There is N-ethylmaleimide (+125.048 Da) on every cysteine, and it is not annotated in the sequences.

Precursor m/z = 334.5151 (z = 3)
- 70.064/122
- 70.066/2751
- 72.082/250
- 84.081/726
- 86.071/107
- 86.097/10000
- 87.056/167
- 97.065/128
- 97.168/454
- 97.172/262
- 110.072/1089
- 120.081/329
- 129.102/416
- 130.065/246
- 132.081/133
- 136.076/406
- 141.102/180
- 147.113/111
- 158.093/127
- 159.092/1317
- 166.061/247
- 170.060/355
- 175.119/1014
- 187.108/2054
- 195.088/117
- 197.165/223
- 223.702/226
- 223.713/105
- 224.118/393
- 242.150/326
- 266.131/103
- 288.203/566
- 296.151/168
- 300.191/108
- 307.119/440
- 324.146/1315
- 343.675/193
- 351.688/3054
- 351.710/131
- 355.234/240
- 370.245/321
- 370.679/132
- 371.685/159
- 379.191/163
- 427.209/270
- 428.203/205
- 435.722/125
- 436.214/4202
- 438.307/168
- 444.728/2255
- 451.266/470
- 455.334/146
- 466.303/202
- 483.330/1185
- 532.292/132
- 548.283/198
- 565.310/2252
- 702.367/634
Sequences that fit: {"IWHNYLR": "99%"}
Modified residues: none; Theoretical neutral mass: 1000.5243 Da; Error: -0.8 ppm; Matched intensity: 67%; Backbone bonds with an ion: 6 of 6; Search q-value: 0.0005; Protein: Pre-mRNA-splicing factor syf1 homolog (fand, A1Z9G2); Taxon: Drosophila melanogaster; Stretches of unproven order: none
Explained peaks: 86.097 -> L/I immonium; 436.214 -> y6-NH3^2; 351.688 -> y5^2; 444.728 -> y6^2; 565.310 -> y4; 159.092 -> W immonium; 324.146 -> internal-WH; 110.072 -> H immonium; 175.119 -> y1; 702.367 -> y5; 288.203 -> y2; 451.266 -> y3; 136.076 -> Y immonium; 548.283 -> y4-NH3; 296.151 -> internal-WH-CO; 87.056 -> N immonium; 158.093 -> y1-NH3

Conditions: Species sampled: Drosophila melanogaster. Recorded for this sample: strain: S2R+; material: cells; genotype: control knockdown (lacZ dsRNA). The proteins underwent trypsin digestion. Spectra were recorded on Q Exactive Plus using HCD fragmentation.